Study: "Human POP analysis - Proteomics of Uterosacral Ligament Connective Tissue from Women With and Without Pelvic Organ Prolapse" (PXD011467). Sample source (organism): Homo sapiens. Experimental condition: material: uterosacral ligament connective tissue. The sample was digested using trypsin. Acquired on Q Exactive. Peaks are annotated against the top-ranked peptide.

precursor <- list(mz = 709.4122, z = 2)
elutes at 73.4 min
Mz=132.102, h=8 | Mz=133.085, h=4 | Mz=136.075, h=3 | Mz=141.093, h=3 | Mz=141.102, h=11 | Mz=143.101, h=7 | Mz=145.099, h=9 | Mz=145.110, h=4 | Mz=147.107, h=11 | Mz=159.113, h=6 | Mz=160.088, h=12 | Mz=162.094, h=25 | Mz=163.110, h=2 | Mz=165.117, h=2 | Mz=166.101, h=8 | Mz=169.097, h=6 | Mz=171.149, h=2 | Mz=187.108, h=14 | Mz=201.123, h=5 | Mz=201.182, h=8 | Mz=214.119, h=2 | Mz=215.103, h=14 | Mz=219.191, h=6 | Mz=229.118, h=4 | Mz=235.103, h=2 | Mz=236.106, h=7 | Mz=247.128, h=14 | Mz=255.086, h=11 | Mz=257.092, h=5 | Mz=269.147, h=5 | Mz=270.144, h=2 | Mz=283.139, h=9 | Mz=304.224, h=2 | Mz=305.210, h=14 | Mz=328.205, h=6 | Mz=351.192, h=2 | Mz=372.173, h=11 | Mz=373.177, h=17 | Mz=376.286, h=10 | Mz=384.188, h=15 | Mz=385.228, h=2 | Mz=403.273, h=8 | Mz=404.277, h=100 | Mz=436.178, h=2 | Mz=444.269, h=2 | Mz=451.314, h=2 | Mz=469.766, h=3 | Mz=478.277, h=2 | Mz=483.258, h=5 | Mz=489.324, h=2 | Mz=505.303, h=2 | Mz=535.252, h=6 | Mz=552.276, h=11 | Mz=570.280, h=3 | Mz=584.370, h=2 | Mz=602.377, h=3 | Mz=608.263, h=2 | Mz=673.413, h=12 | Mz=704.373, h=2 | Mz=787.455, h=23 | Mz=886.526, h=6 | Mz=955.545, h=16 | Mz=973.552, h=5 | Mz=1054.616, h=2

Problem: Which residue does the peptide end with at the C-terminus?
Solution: Leucine or isoleucine, L/I.

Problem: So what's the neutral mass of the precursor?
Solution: The calculation (m/z − 1.00728) × 2 returns 1416.810 Da.

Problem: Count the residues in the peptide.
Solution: It contains 11 residues.

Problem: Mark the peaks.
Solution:
b1	404.277
b5	787.455
b7-H2O	955.545
int(PTAN)	384.188
whole tag	305.210
y2	247.128
b4	673.413
a1	376.286
y1	132.102
b6	886.526
b7	973.552
y2-H2O	229.118
int(PTANVS)	570.280
b3	602.377
b3-H2O	584.370
int(PTA)	270.144
b8-H2O	1054.616

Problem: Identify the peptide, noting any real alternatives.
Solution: (+304.21)-VPTANVSVVDL [confident, 99%]